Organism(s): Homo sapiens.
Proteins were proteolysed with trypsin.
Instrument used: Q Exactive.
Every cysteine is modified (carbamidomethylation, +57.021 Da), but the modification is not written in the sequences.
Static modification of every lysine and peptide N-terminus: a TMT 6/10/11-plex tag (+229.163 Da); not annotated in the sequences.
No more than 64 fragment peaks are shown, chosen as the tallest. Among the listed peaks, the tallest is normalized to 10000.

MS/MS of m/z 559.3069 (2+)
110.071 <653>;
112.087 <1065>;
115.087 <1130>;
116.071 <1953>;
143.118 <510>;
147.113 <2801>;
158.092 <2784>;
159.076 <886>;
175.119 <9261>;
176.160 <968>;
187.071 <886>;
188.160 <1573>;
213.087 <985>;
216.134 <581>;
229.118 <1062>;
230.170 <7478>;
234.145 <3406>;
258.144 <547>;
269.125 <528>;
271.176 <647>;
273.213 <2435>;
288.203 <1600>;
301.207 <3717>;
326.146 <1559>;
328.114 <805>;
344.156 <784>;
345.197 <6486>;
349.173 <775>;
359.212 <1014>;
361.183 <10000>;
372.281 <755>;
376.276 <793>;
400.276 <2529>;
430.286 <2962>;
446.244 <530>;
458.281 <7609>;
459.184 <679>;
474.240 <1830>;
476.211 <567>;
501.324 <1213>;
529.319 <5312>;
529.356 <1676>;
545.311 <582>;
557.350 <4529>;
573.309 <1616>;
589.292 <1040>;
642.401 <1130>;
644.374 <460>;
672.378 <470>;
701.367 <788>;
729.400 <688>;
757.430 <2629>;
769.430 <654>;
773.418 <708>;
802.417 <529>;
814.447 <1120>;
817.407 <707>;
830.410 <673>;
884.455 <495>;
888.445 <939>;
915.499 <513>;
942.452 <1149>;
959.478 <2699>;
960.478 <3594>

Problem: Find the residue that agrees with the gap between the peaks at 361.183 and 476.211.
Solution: Observed difference: 115.028. Matching residue: aspartate (D). Residue mass: 115.027.

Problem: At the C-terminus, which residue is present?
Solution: R = arginine.

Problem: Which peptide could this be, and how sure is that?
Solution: AVEIDGER (almost certain, 99%)

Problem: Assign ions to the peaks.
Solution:
m/z 175.119: y1 +R
m/z 361.183: y3 +GE
m/z 476.211: y4 +D
m/z 589.292: y5 +I
m/z 817.407: y7 +VE
m/z 301.207: b1 +A
m/z 400.276: b2 +V
m/z 529.319: b3 +E
m/z 642.401: b4 +I
m/z 757.430: b5 +D
m/z 814.447: b6 +G
m/z 158.092: y1-17
m/z 344.156: y3-17
m/z 459.184: y4-17
m/z 273.213: a1
m/z 372.281: a2
m/z 501.324: a3
m/z 112.087: imm(R-17)
m/z 230.170: whole tag

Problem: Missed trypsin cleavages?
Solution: Count: 0.